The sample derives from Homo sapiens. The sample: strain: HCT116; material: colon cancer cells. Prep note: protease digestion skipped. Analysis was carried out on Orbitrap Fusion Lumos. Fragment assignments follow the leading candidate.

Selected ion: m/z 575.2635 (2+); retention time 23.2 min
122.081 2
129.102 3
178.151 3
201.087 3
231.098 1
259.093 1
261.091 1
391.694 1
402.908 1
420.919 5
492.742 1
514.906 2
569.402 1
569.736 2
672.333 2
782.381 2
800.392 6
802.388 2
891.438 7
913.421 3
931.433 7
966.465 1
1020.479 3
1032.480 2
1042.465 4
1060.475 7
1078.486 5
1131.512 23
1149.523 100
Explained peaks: 891.438 is y7; 1020.479 is y8; 259.093 is b2; 672.333 is b5; 800.392 is b6; 931.433 is b7; 1060.475 is b8; 201.087 is y2-H2O; 782.381 is b6-H2O; 391.694 is b6-H2O++; 913.421 is b7-H2O; 1042.465 is b8-H2O; 231.098 is a2; 1032.480 is a8; 1149.523 is prec
Peptide call: EEERKQMEA [confident]
Modifications: none | Elemental formula: C45H76N14O19S | Theoretical neutral mass: 1148.5132 Da | Error: -0.6 ppm | Intensity explained: 74% | Backbone bonds with an ion: 6 of 8 | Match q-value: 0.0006 | Protein match: Trichoplein keratin filament-binding protein (TCHP, Q9BT92) | Taxon: Homo sapiens | Order taken from the database: E3-K5